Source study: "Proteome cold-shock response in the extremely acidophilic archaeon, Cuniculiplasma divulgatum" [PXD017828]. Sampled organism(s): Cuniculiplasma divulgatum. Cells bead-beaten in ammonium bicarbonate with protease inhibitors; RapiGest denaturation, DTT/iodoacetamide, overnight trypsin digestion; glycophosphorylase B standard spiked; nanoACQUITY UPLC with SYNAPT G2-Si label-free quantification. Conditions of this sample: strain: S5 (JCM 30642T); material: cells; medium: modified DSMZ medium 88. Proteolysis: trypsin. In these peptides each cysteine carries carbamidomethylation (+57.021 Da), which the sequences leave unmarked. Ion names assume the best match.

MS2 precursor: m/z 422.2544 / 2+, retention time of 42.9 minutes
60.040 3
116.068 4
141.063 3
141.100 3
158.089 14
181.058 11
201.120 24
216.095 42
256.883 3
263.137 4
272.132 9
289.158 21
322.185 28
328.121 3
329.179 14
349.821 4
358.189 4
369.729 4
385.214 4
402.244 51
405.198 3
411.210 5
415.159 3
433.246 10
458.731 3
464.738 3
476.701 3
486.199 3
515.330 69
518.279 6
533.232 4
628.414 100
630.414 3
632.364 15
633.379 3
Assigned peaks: [(289.158, "y3 +GGR"), (402.244, "y4 +L"), (515.330, "y5 +L"), (628.414, "y6 +I"), (216.095, "b2 +SQ"), (329.179, "b3 +I"), (158.089, "y1-NH3"), (272.132, "y3-NH3"), (385.214, "y4-NH3")]
Rank 1: SQILLGGR
Assignment confidence: 99%
Other possibilities: none
Molecular formula: C36H66N12O11; Calculated mass: 842.4974 Da; Bond coverage: 4 of 7; Protein: Succinate--CoA ligase [ADP-forming] subunit beta (sucC, A0A1N5VES4); Stretches of unproven order: S1-Q2, G6-R8